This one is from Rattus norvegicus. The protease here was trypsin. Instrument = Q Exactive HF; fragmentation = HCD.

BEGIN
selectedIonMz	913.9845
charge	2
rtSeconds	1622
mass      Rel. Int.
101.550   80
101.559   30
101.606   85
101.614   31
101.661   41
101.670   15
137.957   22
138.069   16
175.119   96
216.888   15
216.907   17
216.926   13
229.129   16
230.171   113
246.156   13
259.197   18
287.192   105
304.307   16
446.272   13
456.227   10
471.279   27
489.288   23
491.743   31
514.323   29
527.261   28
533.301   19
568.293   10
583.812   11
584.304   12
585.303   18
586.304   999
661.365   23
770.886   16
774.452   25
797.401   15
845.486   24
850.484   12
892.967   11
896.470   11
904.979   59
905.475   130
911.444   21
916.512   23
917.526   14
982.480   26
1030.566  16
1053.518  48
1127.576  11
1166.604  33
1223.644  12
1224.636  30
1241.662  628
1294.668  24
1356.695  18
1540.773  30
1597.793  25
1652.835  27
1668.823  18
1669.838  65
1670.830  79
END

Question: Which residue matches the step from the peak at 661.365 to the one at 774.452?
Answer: It works out to 113.087, which fits leucine or isoleucine (L/I) (residue mass 113.084).

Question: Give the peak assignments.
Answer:
m/z 175.119: y1
m/z 229.129: y2-NH3
m/z 230.171: cleaved tag
m/z 246.156: y2
m/z 259.197: a1
m/z 287.192: b1
m/z 446.272: y4
m/z 471.279: b3
m/z 533.301: y5
m/z 568.293: b4-H2O
m/z 586.304: b4
m/z 661.365: y6
m/z 770.886: y15²⁺
m/z 774.452: y7
m/z 797.401: b6
m/z 845.486: y8
m/z 904.979: prec-H2O²⁺
m/z 905.475: prec-NH3²⁺
m/z 911.444: b7
m/z 982.480: b8
m/z 1030.566: y10
m/z 1053.518: b9
m/z 1127.576: y11-NH3
m/z 1166.604: b10
m/z 1223.644: y12-H2O
m/z 1224.636: y12-NH3
m/z 1241.662: y12
m/z 1294.668: b11
m/z 1356.695: y13
m/z 1540.773: y15
m/z 1652.835: b15

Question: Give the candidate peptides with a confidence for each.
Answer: [TMT6plex]-GPSDPNNAALQSSLAR
Confidence: 99%
Other candidates: none

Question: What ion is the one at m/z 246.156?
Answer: m/z 246.156 is identified as y2, representing the last 2 residues (AR), charge 1+.